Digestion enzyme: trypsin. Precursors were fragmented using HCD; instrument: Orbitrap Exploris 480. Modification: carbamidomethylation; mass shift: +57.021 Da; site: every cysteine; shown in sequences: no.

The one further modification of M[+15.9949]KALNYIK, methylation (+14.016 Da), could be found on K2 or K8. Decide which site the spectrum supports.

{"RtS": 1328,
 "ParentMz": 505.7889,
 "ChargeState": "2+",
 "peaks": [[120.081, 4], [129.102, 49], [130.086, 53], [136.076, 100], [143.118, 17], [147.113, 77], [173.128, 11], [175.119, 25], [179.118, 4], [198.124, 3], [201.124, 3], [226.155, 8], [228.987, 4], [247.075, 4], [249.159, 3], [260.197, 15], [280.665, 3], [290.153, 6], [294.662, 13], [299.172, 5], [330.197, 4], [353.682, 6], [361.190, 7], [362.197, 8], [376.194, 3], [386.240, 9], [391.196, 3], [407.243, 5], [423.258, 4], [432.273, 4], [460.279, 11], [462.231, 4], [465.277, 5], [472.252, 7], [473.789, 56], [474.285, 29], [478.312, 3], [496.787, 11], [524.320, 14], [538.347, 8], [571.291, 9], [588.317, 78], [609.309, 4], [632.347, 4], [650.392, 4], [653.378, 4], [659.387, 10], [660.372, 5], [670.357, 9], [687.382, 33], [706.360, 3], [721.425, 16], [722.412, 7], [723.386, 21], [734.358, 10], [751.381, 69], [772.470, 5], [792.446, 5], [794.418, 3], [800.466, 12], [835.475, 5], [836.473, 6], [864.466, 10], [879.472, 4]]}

The peptide is M[+15.9949]K[+14.0157]ALNYIK, with the modification on K2. Supporting ion data: y1 at 147.113, b5 at 588.317 and b6 at 751.381. Fit: K2, not K8.

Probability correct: 90%
Fragment ions:
| m/z | ion |
|---|---|
| 129.102 | y1-H2O |
| 130.086 | y1-NH3 |
| 136.076 | Imm-Y |
| 147.113 | y1 |
| 226.155 | b2-CH4SO |
| 260.197 | y2 |
| 290.153 | b2 |
| 294.662 | b5^2+ |
| 299.172 | int(ALN) |
| 361.190 | b3 |
| 376.194 | b6^2+ |
| 391.196 | int(LNY) |
| 423.258 | y3 |
| 432.273 | y7^2+ |
| 473.789 | precursor-CH4SO^2+ |
| 496.787 | precursor-H2O^2+ |
| 524.320 | b5-CH4SO |
| 571.291 | b5-NH3 |
| 588.317 | b5 |
| 650.392 | y5 |
| 687.382 | b6-CH4SO |
| 721.425 | y6 |
| 723.386 | a6 |
| 734.358 | b6-NH3 |
| 751.381 | b6 |
| 800.466 | b7-CH4SO |
| 836.473 | a7 |
| 864.466 | b7 |